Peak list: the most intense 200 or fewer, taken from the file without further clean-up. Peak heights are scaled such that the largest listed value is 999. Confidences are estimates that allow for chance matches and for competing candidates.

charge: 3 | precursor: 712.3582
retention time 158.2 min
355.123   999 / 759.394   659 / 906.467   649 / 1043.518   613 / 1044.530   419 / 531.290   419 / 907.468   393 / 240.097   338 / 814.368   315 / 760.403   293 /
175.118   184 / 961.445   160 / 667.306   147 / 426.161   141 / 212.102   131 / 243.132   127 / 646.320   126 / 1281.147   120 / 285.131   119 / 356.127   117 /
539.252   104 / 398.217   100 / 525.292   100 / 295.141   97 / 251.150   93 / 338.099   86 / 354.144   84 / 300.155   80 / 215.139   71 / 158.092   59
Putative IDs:
#1 QQDALEFFLHFLDQVER, fairly confident, 90%
Modified residues: none
Elemental formula: C98H143N25O29
Theoretical neutral mass: 2134.0484 Da
Backbone bonds with an ion: 6 of 16
Measured neutral mass: 2134.053 Da
Ion assignments:
175.12	y1
531.29	y4
646.32	y5
759.39	y6
906.47	y7
1043.52	y8
158.09	y1-NH3
240.10	b2-NH3
354.14	b3-H2O
355.12	b3-NH3
426.16	b4-NH3
539.25	b5-NH3
667.31	b6-H2O
814.37	b7-H2O
961.45	b8-H2O
215.14	int(LE-CO)
243.13	int(LE)
251.15	int(LH)
285.13	int(HF)
295.14	int(FF)
300.16	int(DAL)
398.22	int(FLH)
356.13	b3-NH3 M+1
760.40	y6 M+1
907.47	y7 M+1
1044.53	y8 M+1

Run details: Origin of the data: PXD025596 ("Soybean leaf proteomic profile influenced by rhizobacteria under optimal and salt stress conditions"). The specimen is from Glycine max. Soybean seeds were inoculated with the rhizobacteria Rhizobium sp. SL42, Hydrogenophaga sp. SL48, or both, with or without Bradyrhizobium japonicum, and grown under optimal or 150 mM NaCl conditions. Leaf proteomes were compared between inoculated and control plants to study growth promotion and salt stress responses. Digest: trypsin. The spectra were recorded on Q Exactive HF.